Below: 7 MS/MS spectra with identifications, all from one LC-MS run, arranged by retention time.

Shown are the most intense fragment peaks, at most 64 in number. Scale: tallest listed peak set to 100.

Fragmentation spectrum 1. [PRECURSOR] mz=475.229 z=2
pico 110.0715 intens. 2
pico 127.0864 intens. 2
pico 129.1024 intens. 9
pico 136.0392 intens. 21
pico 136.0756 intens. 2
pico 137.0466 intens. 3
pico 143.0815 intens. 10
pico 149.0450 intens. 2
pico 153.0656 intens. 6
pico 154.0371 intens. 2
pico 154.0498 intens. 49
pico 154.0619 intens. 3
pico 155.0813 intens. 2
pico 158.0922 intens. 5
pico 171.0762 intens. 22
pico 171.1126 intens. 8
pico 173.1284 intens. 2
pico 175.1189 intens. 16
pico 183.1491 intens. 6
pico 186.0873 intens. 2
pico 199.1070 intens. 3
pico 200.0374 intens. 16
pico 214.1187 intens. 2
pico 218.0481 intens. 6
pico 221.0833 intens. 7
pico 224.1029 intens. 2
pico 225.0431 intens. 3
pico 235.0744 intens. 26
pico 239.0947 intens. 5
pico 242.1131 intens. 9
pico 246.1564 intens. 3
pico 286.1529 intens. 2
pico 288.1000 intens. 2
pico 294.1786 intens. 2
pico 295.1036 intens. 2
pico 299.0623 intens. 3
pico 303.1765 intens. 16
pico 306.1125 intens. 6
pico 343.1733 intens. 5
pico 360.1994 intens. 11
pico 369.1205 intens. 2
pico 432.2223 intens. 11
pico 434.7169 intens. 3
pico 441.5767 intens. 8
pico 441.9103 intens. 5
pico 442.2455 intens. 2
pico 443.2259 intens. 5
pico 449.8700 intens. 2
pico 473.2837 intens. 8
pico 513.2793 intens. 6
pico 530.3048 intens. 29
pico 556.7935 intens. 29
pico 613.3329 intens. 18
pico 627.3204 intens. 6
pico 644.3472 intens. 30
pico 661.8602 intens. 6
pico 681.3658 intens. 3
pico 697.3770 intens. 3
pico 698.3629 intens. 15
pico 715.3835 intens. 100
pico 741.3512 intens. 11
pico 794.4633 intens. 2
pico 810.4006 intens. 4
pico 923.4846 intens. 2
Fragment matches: 175.1189 y1 +R, 246.1564 y2 +A, 360.1994 y3 +N, 473.2837 y4 +L, 530.3048 y5 +G, 644.3472 y6 +N, 715.3835 y7 +A, 235.0744 b2 +SM[+15.9949], 306.1125 b3 +A, 158.0922 y1-NH3, 343.1733 y3-NH3, 513.2793 y5-NH3, 627.3204 y6-NH3, 698.3629 y7-NH3, 171.0762 b2-CH4SO, 242.1131 b3-CH4SO, 288.1000 b3-H2O, 171.1126 internal GL, 186.0873 internal AN
Possible identities:
  SM[+15.9949]ANGLNAR 0.99
Modified residues: oxidation on M2
Chemical formula: C36H64N14O14S

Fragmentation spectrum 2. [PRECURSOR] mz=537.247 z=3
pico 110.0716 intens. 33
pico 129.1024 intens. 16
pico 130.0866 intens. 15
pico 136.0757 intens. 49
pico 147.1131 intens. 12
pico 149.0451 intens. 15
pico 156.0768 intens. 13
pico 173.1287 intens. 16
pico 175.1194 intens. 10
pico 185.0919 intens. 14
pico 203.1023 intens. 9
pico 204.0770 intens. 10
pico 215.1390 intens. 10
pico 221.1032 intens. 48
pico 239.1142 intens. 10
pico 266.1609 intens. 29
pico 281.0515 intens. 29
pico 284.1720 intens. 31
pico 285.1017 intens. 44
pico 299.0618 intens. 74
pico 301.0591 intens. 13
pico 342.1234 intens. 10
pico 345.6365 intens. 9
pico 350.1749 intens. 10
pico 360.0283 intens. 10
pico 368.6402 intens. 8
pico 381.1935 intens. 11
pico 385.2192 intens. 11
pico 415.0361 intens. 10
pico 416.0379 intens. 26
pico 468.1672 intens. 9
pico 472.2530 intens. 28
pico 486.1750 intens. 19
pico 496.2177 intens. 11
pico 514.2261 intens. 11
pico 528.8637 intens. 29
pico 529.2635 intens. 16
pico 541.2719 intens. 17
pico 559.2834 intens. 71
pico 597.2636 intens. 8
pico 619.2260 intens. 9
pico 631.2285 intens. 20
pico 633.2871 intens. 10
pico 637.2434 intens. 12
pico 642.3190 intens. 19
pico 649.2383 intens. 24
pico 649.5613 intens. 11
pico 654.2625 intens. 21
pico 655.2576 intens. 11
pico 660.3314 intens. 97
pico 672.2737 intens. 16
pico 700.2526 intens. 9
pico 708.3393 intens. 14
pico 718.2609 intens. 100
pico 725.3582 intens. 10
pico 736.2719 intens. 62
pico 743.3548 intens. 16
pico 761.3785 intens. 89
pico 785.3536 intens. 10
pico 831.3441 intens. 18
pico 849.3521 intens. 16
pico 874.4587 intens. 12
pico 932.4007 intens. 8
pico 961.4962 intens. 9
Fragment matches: 147.1131 y1 +K, 284.1720 y2 +H, 385.2192 y3 +T, 472.2530 y4 +S, 559.2834 y5 +S, 660.3314 y6 +T, 761.3785 y7 +T, 381.1935 y7^2+, 874.4587 y8 +L, 961.4962 y9 +S, 285.1017 b2 +M[+15.9949]H, 342.1234 b3 +G, 486.1750 b5 +GS, 649.2383 b6 +Y, 736.2719 b7 +S, 368.6402 b7^2+, 849.3521 b8 +L, 129.1024 y1-H2O, 130.0866 y1-NH3, 266.1609 y2-H2O, 541.2719 y5-H2O, 642.3190 y6-H2O, 221.1032 b2-CH4SO, 468.1672 b5-H2O, 631.2285 b6-H2O, 672.2737 b7-CH4SO, 718.2609 b7-H2O, 785.3536 b8-CH4SO, 831.3441 b8-H2O, 932.4007 b9-H2O, 185.0919 internal TT-H2O, 203.1023 internal TT, 215.1390 internal LT, 239.1142 internal TH, 110.0716 imm(H), 136.0757 imm(Y)
Possible identities:
  M[+15.9949]HGGSYSLTTSSTHK 0.99
Modified residues: oxidation on M1
Chemical formula: C66H104N20O25S

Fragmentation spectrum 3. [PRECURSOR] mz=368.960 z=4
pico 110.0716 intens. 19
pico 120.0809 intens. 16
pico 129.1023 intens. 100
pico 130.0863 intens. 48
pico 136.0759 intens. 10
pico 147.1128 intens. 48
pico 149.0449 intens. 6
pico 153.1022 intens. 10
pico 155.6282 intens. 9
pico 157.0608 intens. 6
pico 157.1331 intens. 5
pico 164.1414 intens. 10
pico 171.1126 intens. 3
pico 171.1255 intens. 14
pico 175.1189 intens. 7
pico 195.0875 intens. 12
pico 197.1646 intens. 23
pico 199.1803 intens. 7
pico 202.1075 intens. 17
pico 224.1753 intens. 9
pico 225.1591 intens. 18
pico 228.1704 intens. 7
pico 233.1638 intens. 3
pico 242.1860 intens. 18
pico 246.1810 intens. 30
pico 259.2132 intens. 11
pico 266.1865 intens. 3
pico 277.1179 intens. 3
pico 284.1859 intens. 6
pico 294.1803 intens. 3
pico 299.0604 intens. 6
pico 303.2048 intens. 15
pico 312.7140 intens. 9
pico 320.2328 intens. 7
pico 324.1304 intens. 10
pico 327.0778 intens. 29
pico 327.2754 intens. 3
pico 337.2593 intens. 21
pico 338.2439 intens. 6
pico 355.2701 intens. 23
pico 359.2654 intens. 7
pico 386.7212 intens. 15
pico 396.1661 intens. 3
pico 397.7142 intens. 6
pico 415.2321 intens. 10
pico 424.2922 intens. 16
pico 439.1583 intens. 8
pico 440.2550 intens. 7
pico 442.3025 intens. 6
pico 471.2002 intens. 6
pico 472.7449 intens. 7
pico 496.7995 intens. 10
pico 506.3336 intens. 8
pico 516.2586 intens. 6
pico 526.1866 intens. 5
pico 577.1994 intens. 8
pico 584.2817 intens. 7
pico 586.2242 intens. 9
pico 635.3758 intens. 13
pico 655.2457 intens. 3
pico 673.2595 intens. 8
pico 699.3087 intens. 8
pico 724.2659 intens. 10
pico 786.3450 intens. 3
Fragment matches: 147.1128 y1 +K, 246.1810 y2 +V, 359.2654 y3 +I, 506.3336 y4 +F, 635.3758 y5 +E, 386.7212 y6^2+ +H, 415.2321 y7^2+ +G, 472.7449 y8^2+ +D, 516.2586 y9^2+ +S, 242.1860 b2 +KL, 355.2701 b3 +I, 442.3025 b4 +S, 129.1023 y1-H2O, 130.0863 y1-NH3, 228.1704 y2-H2O, 224.1753 b2-H2O, 225.1591 b2-NH3, 337.2593 b3-H2O, 338.2439 b3-NH3, 424.2922 b4-H2O, 327.2754 a3, 195.0875 internal GH, 277.1179 internal EF, 324.1304 internal GHE, 439.1583 internal DGHE, 471.2002 internal GHEF, 110.0716 imm(H), 120.0809 imm(F)
Possible identities:
  KLISSDGHEFIVK 0.90
Modified residues: none
Chemical formula: C67H109N17O20

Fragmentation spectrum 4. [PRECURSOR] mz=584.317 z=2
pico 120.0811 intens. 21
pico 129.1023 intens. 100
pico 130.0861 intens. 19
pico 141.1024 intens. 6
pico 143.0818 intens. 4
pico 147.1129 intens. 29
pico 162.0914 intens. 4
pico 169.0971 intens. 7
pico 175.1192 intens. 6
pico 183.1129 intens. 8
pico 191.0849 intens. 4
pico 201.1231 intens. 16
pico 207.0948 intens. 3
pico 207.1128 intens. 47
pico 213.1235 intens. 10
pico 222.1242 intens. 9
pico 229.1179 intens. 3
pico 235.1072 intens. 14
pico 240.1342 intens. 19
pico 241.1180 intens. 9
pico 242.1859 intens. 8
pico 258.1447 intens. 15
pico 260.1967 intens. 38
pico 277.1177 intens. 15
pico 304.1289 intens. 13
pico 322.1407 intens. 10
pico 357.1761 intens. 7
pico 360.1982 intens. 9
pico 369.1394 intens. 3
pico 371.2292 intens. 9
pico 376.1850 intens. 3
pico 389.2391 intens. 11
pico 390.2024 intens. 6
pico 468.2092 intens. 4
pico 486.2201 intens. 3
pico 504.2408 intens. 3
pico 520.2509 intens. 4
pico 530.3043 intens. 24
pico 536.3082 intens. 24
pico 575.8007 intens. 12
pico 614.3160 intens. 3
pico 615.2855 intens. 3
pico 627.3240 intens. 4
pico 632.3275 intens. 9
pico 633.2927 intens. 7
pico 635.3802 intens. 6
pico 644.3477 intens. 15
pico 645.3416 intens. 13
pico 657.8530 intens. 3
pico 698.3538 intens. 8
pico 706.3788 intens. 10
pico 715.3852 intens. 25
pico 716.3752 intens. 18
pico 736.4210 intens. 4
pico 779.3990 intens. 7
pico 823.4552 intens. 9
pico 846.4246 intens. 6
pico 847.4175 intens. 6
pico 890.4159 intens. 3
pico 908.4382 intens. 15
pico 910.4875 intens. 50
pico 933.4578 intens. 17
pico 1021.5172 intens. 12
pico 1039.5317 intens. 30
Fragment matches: 147.1129 y1 +K, 260.1967 y2 +L, 389.2391 y3 +E, 536.3082 y4 +F, 635.3802 y5 +V, 736.4210 y6 +T, 823.4552 y7 +S, 910.4875 y8 +S, 1039.5317 y9 +E, 258.1447 b2 +KE, 632.3275 b6, 779.3990 b7 +F, 390.2024 b7^2+, 908.4382 b8 +E, 1021.5172 b9 +L, 129.1023 y1-H2O, 130.0861 y1-NH3, 242.1859 y2-H2O, 371.2292 y3-H2O, 360.1982 y6-NH3^2+, 240.1342 b2-H2O, 241.1180 b2-NH3, 614.3160 b6-H2O, 575.8007 p-NH3^2+, 183.1129 internal TV-H2O, 201.1231 internal TV, 277.1177 internal FE, 376.1850 internal VFE, 120.0811 imm(F)
Possible identities:
  KESSTVFELK 0.99
Modified residues: none
Chemical formula: C52H86N12O18
Further peaks fit a co-eluting peptide: SFSMANGLNAR, 2+, precursor 584.28. Ions: 175.1192 y1, 235.1072 b2, 322.1407 b3, 530.3043 y5, 644.3477 y6, 715.3852 y7, 846.4246 y8, 933.4578 y9

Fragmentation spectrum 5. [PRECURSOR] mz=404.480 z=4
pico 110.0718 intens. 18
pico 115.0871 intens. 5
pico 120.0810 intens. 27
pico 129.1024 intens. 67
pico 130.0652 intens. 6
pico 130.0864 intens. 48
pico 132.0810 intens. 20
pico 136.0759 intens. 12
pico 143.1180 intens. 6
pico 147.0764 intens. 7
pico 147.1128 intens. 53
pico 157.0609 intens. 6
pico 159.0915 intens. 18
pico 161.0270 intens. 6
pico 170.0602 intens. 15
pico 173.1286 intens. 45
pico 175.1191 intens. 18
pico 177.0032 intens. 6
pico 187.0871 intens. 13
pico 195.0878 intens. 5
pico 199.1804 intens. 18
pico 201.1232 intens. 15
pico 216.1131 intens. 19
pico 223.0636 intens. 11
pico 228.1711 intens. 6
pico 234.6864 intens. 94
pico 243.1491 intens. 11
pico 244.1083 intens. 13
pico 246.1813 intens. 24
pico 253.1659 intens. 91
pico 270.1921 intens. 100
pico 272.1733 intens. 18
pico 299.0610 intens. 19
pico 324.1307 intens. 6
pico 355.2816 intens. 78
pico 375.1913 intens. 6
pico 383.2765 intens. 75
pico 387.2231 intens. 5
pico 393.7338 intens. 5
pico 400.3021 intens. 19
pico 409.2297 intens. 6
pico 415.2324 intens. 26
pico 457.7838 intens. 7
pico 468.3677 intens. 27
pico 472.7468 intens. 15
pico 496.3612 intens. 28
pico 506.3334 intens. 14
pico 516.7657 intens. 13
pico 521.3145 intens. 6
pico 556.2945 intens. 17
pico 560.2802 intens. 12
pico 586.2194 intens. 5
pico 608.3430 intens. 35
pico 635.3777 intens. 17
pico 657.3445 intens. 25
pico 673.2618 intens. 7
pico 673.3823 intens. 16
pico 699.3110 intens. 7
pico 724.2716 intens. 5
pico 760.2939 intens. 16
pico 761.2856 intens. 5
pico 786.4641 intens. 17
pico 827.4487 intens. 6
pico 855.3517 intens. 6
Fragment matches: 147.1128 y1 +K, 246.1813 y2 +V, 506.3334 y4 +FI, 635.3777 y5 +E, 415.2324 y7^2+ +GH, 472.7468 y8^2+ +D, 129.1024 y1-H2O, 130.0864 y1-NH3, 228.1711 y2-H2O, 253.1659 b2-H2O, 115.0871 a1, 324.1307 internal GHE, 110.0718 imm(H), 120.0810 imm(F)
Possible identities:
  [+43.0058]-VKLISSDGHEFIVK 0.90
Modified residues: carbamylation on the N-terminus
Chemical formula: C73H119N19O22

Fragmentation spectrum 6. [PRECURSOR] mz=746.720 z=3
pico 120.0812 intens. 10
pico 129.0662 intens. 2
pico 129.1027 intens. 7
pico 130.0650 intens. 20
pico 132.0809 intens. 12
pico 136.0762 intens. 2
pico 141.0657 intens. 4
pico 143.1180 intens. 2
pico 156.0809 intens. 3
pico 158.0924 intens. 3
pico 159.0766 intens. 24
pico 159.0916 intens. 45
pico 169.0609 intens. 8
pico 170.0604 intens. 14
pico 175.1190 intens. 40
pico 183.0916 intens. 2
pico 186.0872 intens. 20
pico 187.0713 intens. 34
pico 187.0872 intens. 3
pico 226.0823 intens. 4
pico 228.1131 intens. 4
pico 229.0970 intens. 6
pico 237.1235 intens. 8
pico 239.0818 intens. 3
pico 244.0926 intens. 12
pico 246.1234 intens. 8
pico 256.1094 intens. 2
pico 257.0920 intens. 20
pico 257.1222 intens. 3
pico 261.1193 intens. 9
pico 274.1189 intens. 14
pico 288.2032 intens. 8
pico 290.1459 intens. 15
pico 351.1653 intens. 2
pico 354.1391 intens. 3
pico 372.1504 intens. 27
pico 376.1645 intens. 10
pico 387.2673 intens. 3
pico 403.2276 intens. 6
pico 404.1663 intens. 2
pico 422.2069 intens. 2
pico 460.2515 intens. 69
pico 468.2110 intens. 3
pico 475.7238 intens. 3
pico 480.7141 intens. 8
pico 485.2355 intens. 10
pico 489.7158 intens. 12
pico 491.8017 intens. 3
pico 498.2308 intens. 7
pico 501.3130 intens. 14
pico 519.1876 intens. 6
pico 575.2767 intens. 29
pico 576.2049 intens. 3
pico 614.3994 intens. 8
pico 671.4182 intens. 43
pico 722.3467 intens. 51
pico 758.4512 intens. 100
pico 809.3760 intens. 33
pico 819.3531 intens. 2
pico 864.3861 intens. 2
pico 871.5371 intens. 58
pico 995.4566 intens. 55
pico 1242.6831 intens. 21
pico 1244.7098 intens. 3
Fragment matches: 175.1190 y1 +R, 290.1459 y2 +D, 403.2276 y3 +I, 460.2515 y4 +G, 575.2767 y5 +D, 722.3467 y6 +F, 809.3760 y7 +S, 995.4566 y8 +W, 498.2308 y8^2+, 158.0924 y1-NH3, 489.7158 y8-NH3^2+, 120.0812 imm(F), 136.0762 imm(Y), 159.0916 imm(W)
Possible identities:
  [+42.0106]-ILLVYDITNRWSFDGIDR 0.90
Modified residues: acetylation on the N-terminus
Chemical formula: C103H156N26O30

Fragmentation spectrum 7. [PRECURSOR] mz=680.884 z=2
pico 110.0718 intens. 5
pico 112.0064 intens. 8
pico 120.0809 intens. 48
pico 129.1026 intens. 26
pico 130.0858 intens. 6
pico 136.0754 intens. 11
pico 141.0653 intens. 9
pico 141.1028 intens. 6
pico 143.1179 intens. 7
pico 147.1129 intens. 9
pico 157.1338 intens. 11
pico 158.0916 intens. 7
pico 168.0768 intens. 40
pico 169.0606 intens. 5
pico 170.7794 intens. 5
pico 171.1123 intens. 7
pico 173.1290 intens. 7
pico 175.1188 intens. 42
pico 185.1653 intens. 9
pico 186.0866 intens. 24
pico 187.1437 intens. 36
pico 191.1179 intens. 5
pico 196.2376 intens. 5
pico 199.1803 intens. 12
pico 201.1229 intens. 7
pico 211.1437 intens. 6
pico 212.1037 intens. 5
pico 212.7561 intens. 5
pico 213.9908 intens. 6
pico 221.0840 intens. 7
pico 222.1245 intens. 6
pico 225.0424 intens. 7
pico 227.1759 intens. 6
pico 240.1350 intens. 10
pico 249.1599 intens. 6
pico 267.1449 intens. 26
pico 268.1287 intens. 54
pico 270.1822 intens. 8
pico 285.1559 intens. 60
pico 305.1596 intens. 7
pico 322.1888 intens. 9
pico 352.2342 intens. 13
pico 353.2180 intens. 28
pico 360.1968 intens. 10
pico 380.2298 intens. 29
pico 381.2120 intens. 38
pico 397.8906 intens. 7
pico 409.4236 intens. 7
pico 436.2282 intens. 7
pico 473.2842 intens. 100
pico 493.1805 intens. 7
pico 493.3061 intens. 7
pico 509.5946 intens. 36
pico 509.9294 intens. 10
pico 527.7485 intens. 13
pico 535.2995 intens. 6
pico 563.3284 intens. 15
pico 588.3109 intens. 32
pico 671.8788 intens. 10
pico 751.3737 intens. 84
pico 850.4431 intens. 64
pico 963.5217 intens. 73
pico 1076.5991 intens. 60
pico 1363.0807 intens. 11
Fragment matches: 175.1188 y1 +R, 360.1968 y3 +AN, 473.2842 y4 +I, 588.3109 y5 +D, 751.3737 y6 +Y, 850.4431 y7 +V, 963.5217 y8 +L, 1076.5991 y9 +I, 186.0866 b2 +QG, 285.1559 b3 +V, 168.0768 b2-H2O, 169.0606 b2-NH3, 267.1449 b3-H2O, 268.1287 b3-NH3, 380.2298 b4-H2O, 381.2120 b4-NH3, 493.3061 b5-H2O, 158.0916 a2, 671.8788 p-H2O^2+, 199.1803 internal IL-CO, 227.1759 internal IL, 270.1822 internal GVI, 136.0754 imm(Y)
Possible identities:
  QGVILVYDIANR 0.99
Modified residues: none
Chemical formula: C61H101N17O18

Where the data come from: Sample from Homo sapiens. Peptides were fragmented with HCD.